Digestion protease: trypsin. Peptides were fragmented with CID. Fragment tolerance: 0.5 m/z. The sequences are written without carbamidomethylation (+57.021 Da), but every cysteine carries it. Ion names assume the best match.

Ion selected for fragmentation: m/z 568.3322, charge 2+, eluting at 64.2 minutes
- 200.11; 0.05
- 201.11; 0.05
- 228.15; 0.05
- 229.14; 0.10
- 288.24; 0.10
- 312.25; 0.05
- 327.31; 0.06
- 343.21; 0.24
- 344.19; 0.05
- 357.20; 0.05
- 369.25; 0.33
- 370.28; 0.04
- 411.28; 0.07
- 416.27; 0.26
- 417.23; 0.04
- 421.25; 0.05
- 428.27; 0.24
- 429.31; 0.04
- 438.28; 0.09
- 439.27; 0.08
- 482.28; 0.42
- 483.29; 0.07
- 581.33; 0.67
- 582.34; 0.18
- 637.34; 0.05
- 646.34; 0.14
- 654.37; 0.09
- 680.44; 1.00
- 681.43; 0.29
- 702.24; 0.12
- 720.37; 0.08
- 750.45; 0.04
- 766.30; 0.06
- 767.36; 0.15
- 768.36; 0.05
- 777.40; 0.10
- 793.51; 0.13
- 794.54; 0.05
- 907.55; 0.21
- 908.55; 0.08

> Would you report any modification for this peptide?
No modification to report.

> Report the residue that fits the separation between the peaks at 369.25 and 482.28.
The spacing comes out at 113.03. That corresponds to leucine or isoleucine (L/I), residue mass 113.08.

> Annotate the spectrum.
229.14 [b2], 312.25 [y2], 343.21 [b3], 369.25 [y3], 370.28 [y3 isotope], 428.27 [a4], 438.28 [b4-H2O], 482.28 [y4], 483.29 [y4 isotope], 581.33 [y5], 582.34 [y5 isotope], 637.34 [b6-NH3], 654.37 [b6], 680.44 [y6], 681.43 [y6 isotope], 750.45 [b7-NH3], 767.36 [b7], 768.36 [b7 isotope], 793.51 [y7], 794.54 [y7 isotope], 907.55 [y8], 908.55 [y8 isotope]

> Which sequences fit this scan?
- VENIVVLGHR (confidence 99%)